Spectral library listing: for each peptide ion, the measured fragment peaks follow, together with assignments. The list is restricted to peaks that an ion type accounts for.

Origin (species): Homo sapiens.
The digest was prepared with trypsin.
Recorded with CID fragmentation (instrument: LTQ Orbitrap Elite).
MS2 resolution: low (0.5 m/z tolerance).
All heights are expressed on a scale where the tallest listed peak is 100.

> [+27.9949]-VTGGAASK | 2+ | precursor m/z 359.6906
229.18/8 "b2"
268.13/3 "b3-H2O"
286.11/3 "b3"
296.13/8 "y7++"
305.24/2 "y3"
343.04/9 "b4"
350.53/100 "precursor-H2O++"
414.09/3 "b5"
433.24/11 "y5"
485.23/2 "b6"
490.19/18 "y6"
491.21/1 "y6 M+1"
572.25/3 "b7"
P(correct): 90%

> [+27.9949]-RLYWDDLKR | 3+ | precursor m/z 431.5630
159.04/12 "immonium W"
175.08/19 "y1"
185.08/3 "b1"
208.68/100 "y3++"
257.41/10 "y4-H2O++"
266.25/52 "y4++"
285.20/5 "y2-H2O"
298.28/5 "b2"
303.24/42 "y2"
323.89/18 "y5++"
416.45/46 "y3"
417.26/14 "y3 M+1"
425.57/45 "precursor-H2O+++"
461.28/47 "b3"
462.25/10 "b3 M+1"
531.36/34 "y4"
532.37/10 "y4 M+1"
646.36/30 "y5"
762.40/36 "b5"
763.42/13 "b5 M+1"
877.43/48 "b6"
878.44/28 "b6 M+1"
990.57/5 "b7"
P(correct): 85%